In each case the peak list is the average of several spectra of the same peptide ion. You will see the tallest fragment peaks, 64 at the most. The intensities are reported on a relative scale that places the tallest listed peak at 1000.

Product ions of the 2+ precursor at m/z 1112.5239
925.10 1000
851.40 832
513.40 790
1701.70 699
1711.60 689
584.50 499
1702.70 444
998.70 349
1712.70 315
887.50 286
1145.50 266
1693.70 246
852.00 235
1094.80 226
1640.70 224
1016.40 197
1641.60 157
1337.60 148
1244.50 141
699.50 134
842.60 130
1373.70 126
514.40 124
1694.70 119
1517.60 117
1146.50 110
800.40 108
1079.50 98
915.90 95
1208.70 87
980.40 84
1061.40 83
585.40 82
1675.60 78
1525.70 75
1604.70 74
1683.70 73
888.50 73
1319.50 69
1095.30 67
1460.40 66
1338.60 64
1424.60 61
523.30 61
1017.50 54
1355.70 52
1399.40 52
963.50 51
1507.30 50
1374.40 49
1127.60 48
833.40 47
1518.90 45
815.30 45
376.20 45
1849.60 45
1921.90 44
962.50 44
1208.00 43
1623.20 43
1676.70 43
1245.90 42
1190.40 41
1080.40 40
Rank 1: DIFFPSGSEVEESTDAPIQR
Est. probability: 99%
Other possibilities: none found
PTMs: none | Matched intensity: 89% | Protein: Probable proteasome subunit beta type-7 (SPBC577.10, Q9USQ9) | Protein positions: 16-35 | Protein's organism: Schizosaccharomyces pombe
Peak labels: [(376.20, "b3+"), (513.40, "y4+"), (514.40, "y4+ 13C"), (523.30, "b4+"), (584.50, "y5+"), (585.40, "y5+ 13C"), (699.50, "y6+"), (800.40, "y7+"), (833.40, "b8-H2O+"), (842.60, "y16-H2O++"), (851.40, "b8+"), (887.50, "y8+"), (888.50, "y8+ 13C"), (915.90, "y17-H2O++"), (925.10, "y17++"), (962.50, "b9-H2O+"), (963.50, "b9-NH3+"), (980.40, "b9+"), (998.70, "y18++"), (1016.40, "y9+"), (1017.50, "y9+ 13C"), (1061.40, "b10-H2O+"), (1079.50, "b10+"), (1080.40, "b10+ 13C"), (1127.60, "y10-H2O+"), (1145.50, "y10+"), (1146.50, "y10+ 13C"), (1190.40, "b11-H2O+"), (1208.70, "b11+"), (1244.50, "y11+"), (1319.50, "b12-H2O+"), (1337.60, "b12+"), (1338.60, "b12+ 13C"), (1355.70, "y12-H2O+"), (1373.70, "y12+"), (1424.60, "b13+"), (1517.60, "y14+"), (1525.70, "b14+"), (1604.70, "y15+"), (1640.70, "b15+"), (1641.60, "b15+ 13C"), (1693.70, "b16-H2O+"), (1694.70, "b16-H2O+ 13C"), (1701.70, "y16+"), (1702.70, "y16+ 13C"), (1711.60, "b16+"), (1712.70, "b16+ 13C"), (1921.90, "b18+")]

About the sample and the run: The sample was taken from Schizosaccharomyces pombe. Fragmentation type: CID. Expect fragment mass errors of up to 0.5 m/z.